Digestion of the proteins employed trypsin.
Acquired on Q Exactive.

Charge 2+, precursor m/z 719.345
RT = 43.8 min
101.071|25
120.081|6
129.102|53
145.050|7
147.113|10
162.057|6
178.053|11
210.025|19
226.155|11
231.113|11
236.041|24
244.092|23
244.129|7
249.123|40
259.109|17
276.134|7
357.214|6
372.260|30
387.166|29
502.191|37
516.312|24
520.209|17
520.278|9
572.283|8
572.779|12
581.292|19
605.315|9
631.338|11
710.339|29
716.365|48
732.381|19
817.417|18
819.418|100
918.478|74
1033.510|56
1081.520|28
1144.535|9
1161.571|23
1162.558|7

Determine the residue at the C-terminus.
Lysine (K)

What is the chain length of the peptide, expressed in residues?
Peptide length = 13 residues.

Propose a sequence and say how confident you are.
1. EFQDVSTDGSPKK | almost certain, 99%

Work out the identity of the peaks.
147.113	y1 +K
372.260	y3 +PK
516.312	y5 +GS
631.338	y6 +D
732.381	y7 +T
819.418	y8 +S
918.478	y9 +V
1033.510	y10 +D
1161.571	y11 +Q
581.292	y11++
520.209	b4
129.102	y1-H2O
1144.535	y11-NH3
572.283	y11-H2O++
572.779	y11-NH3++
259.109	b2-H2O
387.166	b3-H2O
502.191	b4-H2O
249.123	a2
710.339	p-H2O++
226.155	internal PK
244.092	internal QD
276.134	internal FQ
101.071	Q immonium
120.081	F immonium

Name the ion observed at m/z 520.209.
The peak at m/z 520.209 is the ion b4, which here means the first 4 residues (EFQD), charge 1+.

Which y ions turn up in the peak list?
y1, y3, y5, y6, y7, y8, y9, y10 and y11.

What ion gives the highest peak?
m/z 819.418, ion y8, the last 8 residues (STDGSPKK), charge 1+.